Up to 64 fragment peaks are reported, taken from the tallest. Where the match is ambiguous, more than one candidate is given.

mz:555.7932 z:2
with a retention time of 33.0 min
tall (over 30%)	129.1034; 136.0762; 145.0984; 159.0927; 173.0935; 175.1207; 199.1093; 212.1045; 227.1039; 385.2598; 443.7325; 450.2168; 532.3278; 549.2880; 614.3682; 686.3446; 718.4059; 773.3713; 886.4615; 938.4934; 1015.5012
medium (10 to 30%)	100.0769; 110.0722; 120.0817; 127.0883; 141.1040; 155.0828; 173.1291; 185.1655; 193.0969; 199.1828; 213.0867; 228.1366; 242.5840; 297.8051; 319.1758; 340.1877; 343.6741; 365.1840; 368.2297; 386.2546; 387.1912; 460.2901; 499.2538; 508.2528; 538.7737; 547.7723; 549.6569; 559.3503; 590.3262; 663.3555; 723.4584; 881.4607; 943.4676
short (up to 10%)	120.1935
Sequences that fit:
  ATGYWFPLR [0.99]
Backbone bonds with an ion: 6 of 8; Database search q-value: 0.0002; Protein: L-galactonate transporter (DEACI_3354, A0A8S0Y419); Location: 127-135; Protein's organism: Acididesulfobacillus acetoxydans; Measured neutral mass: 1109.572 Da; Order taken from the database: A1-T2, P7-L8
Assigned peaks:
- 175.1207: y1 +R
- 385.2598: y3 +PL
- 532.3278: y4 +F
- 718.4059: y5 +W
- 881.4607: y6 +Y
- 938.4934: y7 +G
- 173.0935: b2 +AT
- 368.2297: y3-NH3
- 155.0828: b2-H2O
- 212.1045: b3-H2O
- 145.0984: a2
- 120.0817: Imm-F
- 136.0762: Imm-Y
- 159.0927: Imm-W

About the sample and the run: Organism: Acididesulfobacillus acetoxydans. Experimental condition: strain: DSM 29876; material: cells; medium: anoxic basal medium with glycerol and yeast extract; time: mid-exponential phase; treatment: nitrate as electron acceptor (20 mM nitrate). Cleaved with trypsin. MS2 spectra: HCD, acquired on Orbitrap Exploris 480.